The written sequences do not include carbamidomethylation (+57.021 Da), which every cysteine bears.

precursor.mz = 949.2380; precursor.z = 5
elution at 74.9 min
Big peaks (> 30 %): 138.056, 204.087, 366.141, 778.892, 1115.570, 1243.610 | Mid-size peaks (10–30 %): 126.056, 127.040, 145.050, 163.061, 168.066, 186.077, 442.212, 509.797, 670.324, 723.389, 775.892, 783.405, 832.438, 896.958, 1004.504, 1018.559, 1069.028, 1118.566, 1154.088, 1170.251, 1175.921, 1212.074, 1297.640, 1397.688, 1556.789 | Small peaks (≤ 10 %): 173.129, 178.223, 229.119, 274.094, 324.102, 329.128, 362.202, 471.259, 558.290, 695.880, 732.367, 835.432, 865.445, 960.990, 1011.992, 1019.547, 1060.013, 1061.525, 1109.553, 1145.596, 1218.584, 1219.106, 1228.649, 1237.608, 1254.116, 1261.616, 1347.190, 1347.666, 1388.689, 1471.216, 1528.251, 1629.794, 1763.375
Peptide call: SLGNVN[Glycan:HexNAc2Hex5]FTVSAEAVESQELCGSEVPVVPEHGRK
Certainty: 90%
Mods: an N-glycan of composition HexNAc2Hex5 on N6 | Matched intensity: 54% | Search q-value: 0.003 | From protein: Alpha-2-macroglobulin (A2M, Q7SIH1) | Precursor neutral mass: 4741.154 Da
Fragment ions: 723.389 [y6]; 362.202 [y6 2+]; 509.797 [y9 2+ +PVV]; 695.880 [y13 2+]; 775.892 [y14 2+ +C]; 832.438 [y15 2+ +L]; 896.958 [y16 2+ +E]; 960.990 [y17 2+ +Q]; 1004.504 [y18 2+ +S]; 1069.028 [y19 2+ +E]; 1118.566 [y20 2+ +V]; 1154.088 [y21 2+ +A]; 1218.584 [y22 2+ +E]; 1254.116 [y23 2+ +A]; 1297.640 [y24 2+ +S]; 1347.190 [y25 2+ +V]; 1397.688 [y26 2+ +T]; 1471.216 [y27 2+ +F]; 1528.251 [y28 2+ +N]; 471.259 [b5]; 732.367 [b7 +NF]; 1060.013 [y19-H2O 2+]; 1109.553 [y20-H2O 2+]; 1388.689 [y26-H2O 2+]; 173.129 [a2]; 138.056 [HexNAc fragment oxonium]; 168.066 [HexNAc-2H2O oxonium]; 186.077 [HexNAc-H2O oxonium]; 204.087 [HexNAc oxonium]; 366.141 [HexHexNAc oxonium]; 1175.921 [Y0 3+]; 1243.610 [Y1 3+]; 1763.375 [Y0 2+]; 229.119 [internal VE]

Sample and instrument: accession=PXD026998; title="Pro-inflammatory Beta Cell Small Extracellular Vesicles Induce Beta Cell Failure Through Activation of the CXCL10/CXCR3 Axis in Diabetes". Sample species: Mus musculus. The study examines how small extracellular vesicles released by pancreatic beta cells exposed to pro-inflammatory cytokines affect beta-cell function and islet inflammation. Proteomics compared small EVs from cytokine-treated and untreated MIN6 mouse beta cells. Sample details: strain: MIN6; material: small extracellular vesicles from beta cells; treatment: pro-inflammatory cytokines. Proteolysis was carried out with trypsin. Mass spectrometer: Orbitrap Fusion Lumos. Fragmentation method: HCD.